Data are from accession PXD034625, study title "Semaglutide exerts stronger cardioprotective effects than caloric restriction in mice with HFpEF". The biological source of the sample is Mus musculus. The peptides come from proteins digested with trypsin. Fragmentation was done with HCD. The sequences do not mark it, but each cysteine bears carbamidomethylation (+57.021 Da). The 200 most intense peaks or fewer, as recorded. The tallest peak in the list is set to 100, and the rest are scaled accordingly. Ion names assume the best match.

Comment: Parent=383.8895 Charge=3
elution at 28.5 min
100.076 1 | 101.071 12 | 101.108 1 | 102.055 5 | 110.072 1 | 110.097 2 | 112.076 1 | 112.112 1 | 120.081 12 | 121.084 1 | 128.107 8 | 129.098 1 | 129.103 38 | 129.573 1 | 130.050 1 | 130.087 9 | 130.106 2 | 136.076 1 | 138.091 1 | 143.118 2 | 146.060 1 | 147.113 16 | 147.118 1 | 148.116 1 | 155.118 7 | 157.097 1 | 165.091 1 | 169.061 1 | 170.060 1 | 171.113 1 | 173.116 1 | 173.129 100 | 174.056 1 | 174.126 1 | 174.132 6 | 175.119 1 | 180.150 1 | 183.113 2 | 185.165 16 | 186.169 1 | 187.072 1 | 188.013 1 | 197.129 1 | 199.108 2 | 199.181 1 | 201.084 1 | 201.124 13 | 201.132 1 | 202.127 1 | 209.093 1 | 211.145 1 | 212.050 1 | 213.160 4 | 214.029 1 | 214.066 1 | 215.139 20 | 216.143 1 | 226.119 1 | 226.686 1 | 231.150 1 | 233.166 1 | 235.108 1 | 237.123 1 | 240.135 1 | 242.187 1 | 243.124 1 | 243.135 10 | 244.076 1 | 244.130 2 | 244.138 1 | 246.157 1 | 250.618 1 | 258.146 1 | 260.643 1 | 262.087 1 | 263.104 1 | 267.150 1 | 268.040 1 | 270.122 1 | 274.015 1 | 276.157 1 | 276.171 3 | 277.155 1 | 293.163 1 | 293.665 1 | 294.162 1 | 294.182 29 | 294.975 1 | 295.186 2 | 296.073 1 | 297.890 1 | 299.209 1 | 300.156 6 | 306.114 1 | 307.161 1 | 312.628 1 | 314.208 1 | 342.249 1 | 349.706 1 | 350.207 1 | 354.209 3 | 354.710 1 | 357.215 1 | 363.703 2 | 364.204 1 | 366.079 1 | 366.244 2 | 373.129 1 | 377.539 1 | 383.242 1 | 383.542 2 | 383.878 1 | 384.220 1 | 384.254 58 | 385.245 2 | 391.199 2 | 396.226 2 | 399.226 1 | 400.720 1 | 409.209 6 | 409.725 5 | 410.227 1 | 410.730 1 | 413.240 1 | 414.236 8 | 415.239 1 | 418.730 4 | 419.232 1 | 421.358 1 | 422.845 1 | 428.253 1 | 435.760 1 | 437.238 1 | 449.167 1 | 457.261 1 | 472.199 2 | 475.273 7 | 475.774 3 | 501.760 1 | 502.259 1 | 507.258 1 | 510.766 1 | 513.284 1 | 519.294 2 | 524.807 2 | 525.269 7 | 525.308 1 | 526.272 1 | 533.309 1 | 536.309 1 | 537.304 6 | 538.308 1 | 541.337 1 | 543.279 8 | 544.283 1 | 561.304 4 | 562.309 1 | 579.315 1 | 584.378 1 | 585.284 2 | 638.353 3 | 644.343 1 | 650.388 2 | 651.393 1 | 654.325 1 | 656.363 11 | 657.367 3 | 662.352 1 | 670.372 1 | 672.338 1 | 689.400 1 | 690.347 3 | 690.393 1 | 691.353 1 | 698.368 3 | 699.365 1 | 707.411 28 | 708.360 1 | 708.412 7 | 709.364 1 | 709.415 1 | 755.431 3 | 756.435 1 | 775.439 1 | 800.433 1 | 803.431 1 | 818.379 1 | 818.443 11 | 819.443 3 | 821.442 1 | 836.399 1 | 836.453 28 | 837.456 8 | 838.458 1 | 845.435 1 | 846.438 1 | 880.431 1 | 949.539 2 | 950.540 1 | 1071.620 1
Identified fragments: [(101.108, "Imm-K"), (102.055, "Imm-E"), (120.081, "Imm-F"), (121.084, "Imm-F isotope"), (129.103, "y1-H2O"), (130.087, "y1-NH3"), (143.118, "internal-GL-CO"), (147.113, "y1"), (148.116, "y1 isotope"), (169.061, "internal-EG-H2O"), (171.113, "internal-GL"), (173.129, "a2"), (174.132, "a2 isotope"), (183.113, "b2-H2O"), (185.165, "internal-VI-CO"), (186.169, "internal-VI-CO isotope"), (187.072, "internal-EG"), (201.124, "b2"), (202.127, "b2 isotope"), (213.160, "internal-VI"), (215.139, "internal-IE-CO"), (216.143, "internal-IE-CO isotope"), (235.108, "internal-DF-CO"), (242.187, "internal-LK"), (243.135, "internal-IE"), (244.130, "internal-KD"), (244.138, "internal-IE isotope"), (260.643, "y4-NH3++"), (263.104, "internal-DF"), (276.171, "y2-H2O"), (277.155, "y2-NH3"), (294.182, "y2"), (295.186, "y2 isotope"), (299.209, "internal-GLK"), (300.156, "internal-IEG"), (314.208, "b3"), (350.207, "y9+++"), (354.209, "y6++"), (354.710, "y6++ isotope"), (357.215, "internal-LKD"), (391.199, "y3-H2O"), (399.226, "internal-VIEG"), (409.209, "y3"), (409.725, "y7-H2O++"), (410.227, "y7-H2O++ isotope"), (410.730, "y7-H2O++ 2nd isotope"), (413.240, "internal-IEGL"), (414.236, "internal-GLKD"), (415.239, "internal-GLKD isotope"), (418.730, "y7++"), (419.232, "y7++ isotope"), (428.253, "internal-EGLK"), (475.273, "y8++"), (475.774, "y8++ isotope"), (519.294, "y4-H2O"), (524.807, "y9++"), (525.308, "y9++ isotope"), (537.304, "y4"), (538.308, "y4 isotope"), (650.388, "y5"), (651.393, "y5 isotope"), (689.400, "y6-H2O"), (707.411, "y6"), (708.412, "y6 isotope"), (709.415, "y6 2nd isotope"), (818.443, "y7-H2O"), (819.443, "y7-H2O isotope"), (836.453, "y7"), (837.456, "y7 isotope"), (838.458, "y7 2nd isotope"), (949.539, "y8"), (950.540, "y8 isotope")]
Best hit: TVIEGLKDFK [secure, 99%]
PTMs: none; Theoretical neutral mass: 1148.6441 Da; Matched intensity: 68%; Cleavages seen: 9 of 9; Source protein: Complement component C8 alpha chain (C8a, Q8K182); Residues: 531-540; Organism: Mus musculus; Measured neutral mass: 1148.647 Da